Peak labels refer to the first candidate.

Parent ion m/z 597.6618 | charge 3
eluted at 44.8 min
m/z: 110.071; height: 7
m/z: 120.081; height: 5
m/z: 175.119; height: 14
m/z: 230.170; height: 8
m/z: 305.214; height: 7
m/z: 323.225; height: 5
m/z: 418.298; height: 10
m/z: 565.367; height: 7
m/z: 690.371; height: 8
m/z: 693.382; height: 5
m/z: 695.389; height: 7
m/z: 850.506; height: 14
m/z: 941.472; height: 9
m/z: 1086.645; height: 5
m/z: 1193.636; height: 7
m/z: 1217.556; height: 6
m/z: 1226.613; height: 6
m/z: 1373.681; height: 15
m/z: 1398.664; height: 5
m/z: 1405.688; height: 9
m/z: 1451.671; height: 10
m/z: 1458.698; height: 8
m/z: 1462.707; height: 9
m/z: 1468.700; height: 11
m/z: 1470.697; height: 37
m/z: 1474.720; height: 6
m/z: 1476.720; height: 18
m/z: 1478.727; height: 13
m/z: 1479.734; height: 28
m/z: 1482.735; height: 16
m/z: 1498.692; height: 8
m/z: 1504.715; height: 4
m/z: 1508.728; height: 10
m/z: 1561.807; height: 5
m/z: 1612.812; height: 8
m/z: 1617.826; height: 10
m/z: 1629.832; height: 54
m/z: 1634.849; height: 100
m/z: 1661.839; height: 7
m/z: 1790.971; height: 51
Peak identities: 175.119 -> y1 | 850.506 -> y4 | 1226.613 -> y7 | 1373.681 -> y8 | 418.298 -> b1 | 565.367 -> b2 | 941.472 -> b5 | 1790.971 -> prec | 120.081 -> Imm-F | 305.214 -> whole tag
Possible identities:
1. [+304.2071]-LFC[+57.0215]TDK[+304.2071]NER [90%]
Calculated mass: 1789.9642 Da
Explained intensity: 24%
Bond coverage: 4 of 8
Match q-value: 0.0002

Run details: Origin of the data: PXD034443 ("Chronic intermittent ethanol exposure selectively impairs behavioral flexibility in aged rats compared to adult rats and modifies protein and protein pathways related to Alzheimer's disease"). The material is from Rattus norvegicus. The sample: material: hippocampus; time: young adult (8 weeks old at start); tmt mix: ethanol gavage and water gavage rats; fraction: 14. The proteins were cleaved with trypsin. MS used: Q Exactive HF.